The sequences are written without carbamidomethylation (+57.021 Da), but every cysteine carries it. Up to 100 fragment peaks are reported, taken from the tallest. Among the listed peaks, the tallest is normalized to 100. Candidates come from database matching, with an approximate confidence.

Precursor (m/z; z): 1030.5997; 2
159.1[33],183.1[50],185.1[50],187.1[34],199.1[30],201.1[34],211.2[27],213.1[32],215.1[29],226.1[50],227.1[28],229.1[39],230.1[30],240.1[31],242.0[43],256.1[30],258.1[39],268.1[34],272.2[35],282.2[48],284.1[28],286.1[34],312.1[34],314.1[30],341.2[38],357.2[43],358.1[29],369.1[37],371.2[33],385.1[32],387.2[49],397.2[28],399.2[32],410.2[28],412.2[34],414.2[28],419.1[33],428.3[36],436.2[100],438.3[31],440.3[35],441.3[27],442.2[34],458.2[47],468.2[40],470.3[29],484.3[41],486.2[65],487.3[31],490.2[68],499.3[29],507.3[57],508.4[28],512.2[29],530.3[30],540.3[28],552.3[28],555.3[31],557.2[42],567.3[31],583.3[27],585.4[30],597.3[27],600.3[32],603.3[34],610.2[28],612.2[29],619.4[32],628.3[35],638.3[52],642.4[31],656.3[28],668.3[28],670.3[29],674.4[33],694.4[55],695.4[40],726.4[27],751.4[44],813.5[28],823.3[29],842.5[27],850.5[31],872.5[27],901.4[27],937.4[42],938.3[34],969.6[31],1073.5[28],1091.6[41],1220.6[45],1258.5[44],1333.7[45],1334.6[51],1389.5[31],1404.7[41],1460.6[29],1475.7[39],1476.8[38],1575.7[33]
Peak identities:
y4 436.2
b5 486.2
y5 507.3
y6 638.3
y2 226.1
b4 387.2
y12 1333.7
y11 1220.6
y7 751.4
y13 1404.7
y10 1091.6
y14 1475.7
b2 229.1
y14+i 1476.8
b4-H2O 369.1
b3-H2O 312.1
a2 201.1
b6-H2O 567.3
y8 850.5
b10 969.6
b6 585.4
b7 656.3
b2-H2O 211.2
Match: EVTGVVAALEQLVLMAPLAK(+8)
Est. probability: 99%
PTMs: a heavy SILAC label on K20
Formula: C87[13C]6H162N20[15N]2O27S
Monoisotopic mass: 2059.1842 Da
Species: Homo sapiens

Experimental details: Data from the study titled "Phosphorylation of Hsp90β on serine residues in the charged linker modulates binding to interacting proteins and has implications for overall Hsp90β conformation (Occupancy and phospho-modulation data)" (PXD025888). Organism of origin: Homo sapiens. The mass spectrometer was Orbitrap Fusion. Low-resolution MS/MS; allow 0.5 m/z on fragment masses.